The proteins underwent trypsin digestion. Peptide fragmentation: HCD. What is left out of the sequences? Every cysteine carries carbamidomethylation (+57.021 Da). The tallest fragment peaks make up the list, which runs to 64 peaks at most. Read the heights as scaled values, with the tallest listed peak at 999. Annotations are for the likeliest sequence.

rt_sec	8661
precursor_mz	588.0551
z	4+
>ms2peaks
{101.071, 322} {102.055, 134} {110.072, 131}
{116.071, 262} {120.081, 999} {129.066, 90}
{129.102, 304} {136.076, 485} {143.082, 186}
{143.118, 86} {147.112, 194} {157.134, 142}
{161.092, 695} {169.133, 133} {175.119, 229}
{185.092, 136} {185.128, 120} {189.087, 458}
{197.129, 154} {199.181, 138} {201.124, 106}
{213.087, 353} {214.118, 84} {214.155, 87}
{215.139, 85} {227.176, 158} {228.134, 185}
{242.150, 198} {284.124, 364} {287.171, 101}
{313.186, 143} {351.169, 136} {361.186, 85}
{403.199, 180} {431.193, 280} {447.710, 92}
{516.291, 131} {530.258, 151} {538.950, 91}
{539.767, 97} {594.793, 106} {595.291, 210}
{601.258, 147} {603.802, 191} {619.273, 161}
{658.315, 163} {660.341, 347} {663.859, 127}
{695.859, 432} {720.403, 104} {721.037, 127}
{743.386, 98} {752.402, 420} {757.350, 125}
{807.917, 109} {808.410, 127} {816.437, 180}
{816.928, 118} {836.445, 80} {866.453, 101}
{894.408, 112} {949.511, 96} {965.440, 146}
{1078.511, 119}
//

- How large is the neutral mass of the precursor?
  Subtract 1.00728 from the m/z and multiply the result by 4: 2348.191 Da.

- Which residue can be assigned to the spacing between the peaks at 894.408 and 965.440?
  Gap of 71.032 observed, consistent with residue mass 71.037 for alanine (A).

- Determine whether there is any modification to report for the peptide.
  Yes, this peptide has oxidation on M19.

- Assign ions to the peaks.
  m/z 120.08: immonium F
m/z 161.09: a2
m/z 136.08: immonium Y
m/z 189.09: b2
m/z 695.86: y12 2+
m/z 752.40: y13 2+
m/z 284.12: int(PDA)
m/z 213.09: int(PD)
m/z 660.34: y11 2+
m/z 101.07: immonium Q
m/z 129.10: y1-H2O
m/z 431.19: int(PDAF)
m/z 595.29: y10-NH3 2+
m/z 242.15: int(QL)
m/z 147.11: y1
m/z 603.80: y10 2+
m/z 228.13: int(VQ)
m/z 816.44: y14 2+
m/z 658.32: int(PDAFVQ)
m/z 619.27: b6
m/z 530.26: int(PDAFV)
m/z 601.26: b6-H2O
m/z 965.44: y8
m/z 313.19: int(QLA)
m/z 157.13: int(LA-CO)
m/z 351.17: y3
m/z 185.09: int(SP)
m/z 110.07: immonium H
m/z 663.86: y12-CH4SO 2+
m/z 721.04: y19 3+
m/z 757.35: y6
m/z 185.13: int(LA)
m/z 894.41: y7
m/z 807.92: y14-NH3 2+
m/z 594.79: y10-H2O 2+
m/z 720.40: y13-CH4SO 2+
m/z 287.17: y3-CH4SO
m/z 743.39: y13-H2O 2+
m/z 539.77: y9 2+
m/z 447.71: y7 2+
m/z 214.16: int(QL-CO)

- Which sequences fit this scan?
  TSPDAFVQLALQLAHYKDM[Oxidation]GK, very high, 99%

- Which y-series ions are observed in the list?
  y1, y3, y6, y7, y8, y9, y10, y11, y12, y13, y14 and y19.